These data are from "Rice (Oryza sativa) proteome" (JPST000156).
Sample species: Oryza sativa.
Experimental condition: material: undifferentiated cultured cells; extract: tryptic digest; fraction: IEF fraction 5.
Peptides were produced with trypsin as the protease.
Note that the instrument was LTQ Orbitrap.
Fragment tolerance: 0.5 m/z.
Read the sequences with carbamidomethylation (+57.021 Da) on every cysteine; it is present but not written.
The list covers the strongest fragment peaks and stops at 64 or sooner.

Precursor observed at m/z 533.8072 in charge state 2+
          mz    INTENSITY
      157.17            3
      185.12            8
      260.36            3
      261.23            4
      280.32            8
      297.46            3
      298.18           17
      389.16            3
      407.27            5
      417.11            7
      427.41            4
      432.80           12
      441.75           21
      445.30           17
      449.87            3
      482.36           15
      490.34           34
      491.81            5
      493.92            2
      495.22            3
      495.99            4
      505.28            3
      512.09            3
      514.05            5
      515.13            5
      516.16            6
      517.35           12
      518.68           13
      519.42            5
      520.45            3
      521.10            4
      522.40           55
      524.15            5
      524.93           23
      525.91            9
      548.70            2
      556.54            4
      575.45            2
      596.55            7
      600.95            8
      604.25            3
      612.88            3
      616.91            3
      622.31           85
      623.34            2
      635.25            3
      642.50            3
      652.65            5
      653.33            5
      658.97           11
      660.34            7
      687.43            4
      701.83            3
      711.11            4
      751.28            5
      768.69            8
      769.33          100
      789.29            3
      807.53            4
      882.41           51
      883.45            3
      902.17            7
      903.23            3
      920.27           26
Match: SPLFSQFIK
Confidence in the match: secure
Mods: none
Formula: C52H79N11O13
Error: +13.1 ppm
Matched intensity: 62%
Backbone bonds with an ion: 7 of 8
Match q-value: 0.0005
Stretches of unproven order: S5-Q6
Identified fragments:
m/z 260.36: y2
m/z 407.27: y3
m/z 622.31: y5
m/z 769.33: y6
m/z 882.41: y7
m/z 441.75: y7 2+
m/z 490.34: y8 2+
m/z 185.12: b2
m/z 298.18: b3
m/z 445.30: b4
m/z 660.34: b6
m/z 807.53: b7
m/z 920.27: b8
m/z 517.35: y4-H2O
m/z 604.25: y5-H2O
m/z 432.80: y7-H2O 2+
m/z 789.29: b7-H2O
m/z 157.17: a2
m/z 524.93: precursor-H2O 2+
m/z 623.34: y5 isotope
m/z 883.45: y7 isotope